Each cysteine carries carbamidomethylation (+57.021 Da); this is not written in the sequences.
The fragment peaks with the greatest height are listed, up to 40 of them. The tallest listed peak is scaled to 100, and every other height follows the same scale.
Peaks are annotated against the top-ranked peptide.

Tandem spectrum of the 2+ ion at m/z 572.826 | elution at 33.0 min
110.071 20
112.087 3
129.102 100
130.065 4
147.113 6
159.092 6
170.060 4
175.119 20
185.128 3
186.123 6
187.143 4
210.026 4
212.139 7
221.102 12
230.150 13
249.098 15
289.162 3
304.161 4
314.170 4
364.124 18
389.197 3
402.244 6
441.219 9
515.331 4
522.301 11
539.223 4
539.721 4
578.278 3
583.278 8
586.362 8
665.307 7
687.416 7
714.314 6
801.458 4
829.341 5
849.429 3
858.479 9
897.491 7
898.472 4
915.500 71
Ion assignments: y1 (175.119), y2 (289.162), y3 (402.244), y4 (515.331), y5 (586.362), y6 (687.416), y7 (801.458), y8 (858.479), y9 (915.500), y10²⁺ (522.301), b2 (230.150), y9-H2O (897.491), y9-NH3 (898.472), b2-H2O (212.139), Imm-R-NH3 (112.087)
Shortlist:
  TKGGNTAILNR - very strong
Mods: none
Chemical formula: C47H85N17O16
Backbone bonds with an ion: 10 of 10
Protein's organism: Homo sapiens
Observed mass: 1143.637 Da
Residues the ladder does not order: none

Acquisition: Sample: Homo sapiens. Proteolysis: trypsin. The spectra were recorded with HCD fragmentation.